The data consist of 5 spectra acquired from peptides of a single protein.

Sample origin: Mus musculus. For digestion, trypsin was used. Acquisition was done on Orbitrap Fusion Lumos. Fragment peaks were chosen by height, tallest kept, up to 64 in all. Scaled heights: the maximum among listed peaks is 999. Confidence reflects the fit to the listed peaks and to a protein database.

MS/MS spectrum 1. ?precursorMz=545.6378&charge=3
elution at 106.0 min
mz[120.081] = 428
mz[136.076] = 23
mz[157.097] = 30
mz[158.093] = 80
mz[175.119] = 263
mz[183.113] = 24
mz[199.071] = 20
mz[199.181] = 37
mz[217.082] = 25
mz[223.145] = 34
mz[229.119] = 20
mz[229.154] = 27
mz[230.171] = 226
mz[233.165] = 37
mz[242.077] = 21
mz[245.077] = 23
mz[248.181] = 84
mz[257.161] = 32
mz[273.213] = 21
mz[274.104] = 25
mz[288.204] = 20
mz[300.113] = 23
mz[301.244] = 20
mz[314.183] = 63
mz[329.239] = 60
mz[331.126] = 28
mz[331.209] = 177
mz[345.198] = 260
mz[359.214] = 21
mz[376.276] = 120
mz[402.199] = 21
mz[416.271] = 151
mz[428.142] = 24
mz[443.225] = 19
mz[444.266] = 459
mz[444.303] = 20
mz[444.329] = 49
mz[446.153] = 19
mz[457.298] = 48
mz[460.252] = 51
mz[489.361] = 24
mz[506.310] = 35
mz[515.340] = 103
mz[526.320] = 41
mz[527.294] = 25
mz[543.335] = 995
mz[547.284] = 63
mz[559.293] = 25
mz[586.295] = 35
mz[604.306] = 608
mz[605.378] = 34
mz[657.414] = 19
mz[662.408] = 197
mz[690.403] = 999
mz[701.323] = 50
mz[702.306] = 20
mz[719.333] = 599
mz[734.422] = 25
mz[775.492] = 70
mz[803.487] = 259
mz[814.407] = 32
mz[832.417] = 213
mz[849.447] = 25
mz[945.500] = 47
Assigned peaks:
175.12,y1
331.21,y3
460.25,y4
547.28,y5
604.31,y6
719.33,y7
832.42,y8
945.50,y9
345.20,b1
444.27,b2
543.34,b3
690.40,b4
803.49,b5
158.09,y1-17
257.16,y2-17
314.18,y3-17
443.23,y4-17
586.30,y6-18
701.32,y7-18
702.31,y7-17
814.41,y8-18
416.27,a2
515.34,a3
662.41,a4
775.49,a5
157.10,internal GV
199.07,internal SE-18
217.08,internal SE
229.12,internal ID
274.10,internal GSE
331.13,internal GSEG
120.08,F immonium
230.17,cleaved tag
Candidates, best first:
1) [TMT6plex]-DVVFLIDGSEGVR, 99%

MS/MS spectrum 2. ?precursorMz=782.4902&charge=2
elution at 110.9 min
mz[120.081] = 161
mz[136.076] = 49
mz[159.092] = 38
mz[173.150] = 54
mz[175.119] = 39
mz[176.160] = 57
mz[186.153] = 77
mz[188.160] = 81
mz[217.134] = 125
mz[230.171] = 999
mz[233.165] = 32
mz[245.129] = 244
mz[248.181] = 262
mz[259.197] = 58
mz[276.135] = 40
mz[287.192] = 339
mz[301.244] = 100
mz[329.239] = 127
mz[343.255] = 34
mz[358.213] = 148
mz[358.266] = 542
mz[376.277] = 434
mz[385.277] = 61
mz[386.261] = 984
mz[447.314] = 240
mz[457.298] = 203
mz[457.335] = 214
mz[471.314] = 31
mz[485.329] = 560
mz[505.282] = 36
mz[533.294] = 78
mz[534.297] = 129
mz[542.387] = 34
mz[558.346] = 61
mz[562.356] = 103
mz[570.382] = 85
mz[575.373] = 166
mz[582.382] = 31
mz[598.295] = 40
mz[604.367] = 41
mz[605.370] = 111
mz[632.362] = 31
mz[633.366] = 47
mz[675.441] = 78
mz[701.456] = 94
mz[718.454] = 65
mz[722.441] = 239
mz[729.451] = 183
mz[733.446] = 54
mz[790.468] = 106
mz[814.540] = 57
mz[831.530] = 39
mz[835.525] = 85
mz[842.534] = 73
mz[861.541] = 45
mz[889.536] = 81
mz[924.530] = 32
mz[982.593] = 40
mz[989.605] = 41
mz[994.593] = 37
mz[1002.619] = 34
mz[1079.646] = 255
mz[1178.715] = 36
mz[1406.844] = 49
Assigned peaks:
376.28,y1
447.31,y2
575.37,y3
722.44,y4
835.53,y5
982.59,y6
1079.65,y7
1178.72,y8
287.19,b1
386.26,b2
485.33,b3
582.38,b4
729.45,b5
842.53,b6
989.61,b7
558.35,y3-17
259.20,a1
358.27,a2
457.34,a3
701.46,a5
814.54,a6
217.13,internal PF-28
245.13,internal PF
276.14,internal FQ
358.21,internal PFI
505.28,internal PFIF
120.08,F immonium
230.17,cleaved tag
Candidates, best first:
1) [TMT6plex]-GVVPFIFQAK[TMT6plex], 99%

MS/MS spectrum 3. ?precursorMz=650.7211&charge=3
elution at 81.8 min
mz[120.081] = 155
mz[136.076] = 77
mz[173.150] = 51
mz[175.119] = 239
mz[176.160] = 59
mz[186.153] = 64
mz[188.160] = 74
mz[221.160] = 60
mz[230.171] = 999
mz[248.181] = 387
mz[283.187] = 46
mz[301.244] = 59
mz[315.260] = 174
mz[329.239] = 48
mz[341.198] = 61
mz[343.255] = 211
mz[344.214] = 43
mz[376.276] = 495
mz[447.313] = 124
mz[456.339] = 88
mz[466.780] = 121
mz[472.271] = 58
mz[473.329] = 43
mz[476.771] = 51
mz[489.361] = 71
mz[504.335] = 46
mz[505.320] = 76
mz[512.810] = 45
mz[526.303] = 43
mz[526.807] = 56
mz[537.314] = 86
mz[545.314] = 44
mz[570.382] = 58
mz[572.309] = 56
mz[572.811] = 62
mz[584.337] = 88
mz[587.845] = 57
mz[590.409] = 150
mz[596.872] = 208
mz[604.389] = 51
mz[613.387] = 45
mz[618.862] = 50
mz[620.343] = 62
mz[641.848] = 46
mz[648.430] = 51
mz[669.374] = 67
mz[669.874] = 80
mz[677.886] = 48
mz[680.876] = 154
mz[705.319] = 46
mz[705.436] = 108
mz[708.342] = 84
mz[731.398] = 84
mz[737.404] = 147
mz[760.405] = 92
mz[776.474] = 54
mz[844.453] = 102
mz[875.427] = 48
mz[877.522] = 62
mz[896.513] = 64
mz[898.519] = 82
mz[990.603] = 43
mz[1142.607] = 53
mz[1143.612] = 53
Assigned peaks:
376.28,y1
489.36,y2
590.41,y3
705.44,y4
776.47,y5
877.52,y6
990.60,y7
587.85,b8^2
680.88,b10^2
731.40,b11^2
344.21,y4-18^2
584.34,b3-17
341.20,b4-17^2
844.45,b5-17
136.08,Y immonium
230.17,cleaved tag
Candidates, best first:
1) [TMT6plex]-SQRPYVLTADTLK[TMT6plex], 99%

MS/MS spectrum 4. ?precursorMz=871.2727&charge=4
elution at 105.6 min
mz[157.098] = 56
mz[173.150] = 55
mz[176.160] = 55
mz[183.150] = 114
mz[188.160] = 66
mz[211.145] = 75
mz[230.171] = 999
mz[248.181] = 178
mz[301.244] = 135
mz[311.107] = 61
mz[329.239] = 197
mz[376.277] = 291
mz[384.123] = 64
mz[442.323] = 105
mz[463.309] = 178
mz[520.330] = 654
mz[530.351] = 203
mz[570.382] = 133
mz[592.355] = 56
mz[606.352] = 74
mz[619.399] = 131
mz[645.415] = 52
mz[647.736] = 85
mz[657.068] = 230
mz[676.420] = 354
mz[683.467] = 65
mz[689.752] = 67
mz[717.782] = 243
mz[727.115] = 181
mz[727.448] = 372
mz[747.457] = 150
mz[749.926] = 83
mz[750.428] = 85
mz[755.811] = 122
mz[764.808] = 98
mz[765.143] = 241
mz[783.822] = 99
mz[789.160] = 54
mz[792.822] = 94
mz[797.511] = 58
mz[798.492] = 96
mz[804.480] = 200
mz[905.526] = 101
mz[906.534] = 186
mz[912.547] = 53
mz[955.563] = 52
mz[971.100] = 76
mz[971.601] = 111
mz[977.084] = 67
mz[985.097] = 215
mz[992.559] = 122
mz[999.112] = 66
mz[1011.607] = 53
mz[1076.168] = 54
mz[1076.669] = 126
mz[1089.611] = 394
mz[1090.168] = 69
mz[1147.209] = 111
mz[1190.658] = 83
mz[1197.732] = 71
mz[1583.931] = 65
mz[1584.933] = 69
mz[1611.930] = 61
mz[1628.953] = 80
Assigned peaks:
376.28,y1
463.31,y2
520.33,y3
619.40,y4
676.42,y5
747.46,y6
804.48,y7
905.53,y8
992.56,y9
1089.61,y10
1190.66,y11
329.24,b1
442.32,b2
570.38,b3
683.47,b4
797.51,b5
606.35,b8^2
749.93,b11^2
1611.93,b12
985.10,b13^2
657.07,b13^3
1090.17,b15^2
727.12,b15^3
764.81,b16^3
798.49,b17^3
912.55,b21^3
301.24,a1
1583.93,a12
157.10,internal GV
183.15,internal PI-28
211.15,internal PI
645.42,internal SSLK[TMT6plex]
230.17,cleaved tag
727.45,b15^3 M+1
750.43,b11^2 M+1
765.14,b16^3 M+1
1584.93,a12 M+1
Candidates, best first:
1) [TMT6plex]-VIQLNREELSSLK[TMT6plex]PILTPSTGAGVGSK[TMT6plex], 99%

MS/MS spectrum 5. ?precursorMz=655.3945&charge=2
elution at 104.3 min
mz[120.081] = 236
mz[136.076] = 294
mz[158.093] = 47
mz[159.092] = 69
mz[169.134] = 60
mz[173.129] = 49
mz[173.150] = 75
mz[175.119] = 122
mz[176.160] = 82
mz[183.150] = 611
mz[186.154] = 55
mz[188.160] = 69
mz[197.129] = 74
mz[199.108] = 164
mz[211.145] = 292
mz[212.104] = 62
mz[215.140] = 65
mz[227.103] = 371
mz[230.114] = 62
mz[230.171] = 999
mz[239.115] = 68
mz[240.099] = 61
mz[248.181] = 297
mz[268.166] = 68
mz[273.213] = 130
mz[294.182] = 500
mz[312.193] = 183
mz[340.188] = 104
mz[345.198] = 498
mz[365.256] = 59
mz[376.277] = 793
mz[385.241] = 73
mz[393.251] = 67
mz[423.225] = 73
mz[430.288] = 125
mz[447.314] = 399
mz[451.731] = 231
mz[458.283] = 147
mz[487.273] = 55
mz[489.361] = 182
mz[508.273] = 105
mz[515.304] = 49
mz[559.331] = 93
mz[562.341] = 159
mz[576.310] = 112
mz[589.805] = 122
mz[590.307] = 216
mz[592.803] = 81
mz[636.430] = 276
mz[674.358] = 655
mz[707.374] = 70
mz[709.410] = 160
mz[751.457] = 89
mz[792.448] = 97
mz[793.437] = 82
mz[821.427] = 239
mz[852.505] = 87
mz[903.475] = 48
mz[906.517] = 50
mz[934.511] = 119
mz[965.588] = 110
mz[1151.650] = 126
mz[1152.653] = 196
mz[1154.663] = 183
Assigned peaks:
376.28,y1
489.36,y2
636.43,y3
751.46,y4
852.51,y5
965.59,y6
345.20,b1
458.28,b2
559.33,b3
674.36,b4
821.43,b5
934.51,b6
430.29,a2
793.44,a5
906.52,a6
120.08,F immonium
230.17,cleaved tag
Candidates, best first:
1) [TMT6plex]-DLTDFLK[TMT6plex], 99%

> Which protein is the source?
Collagen alpha-3(VI) chain (Col6a3, E9PWQ3).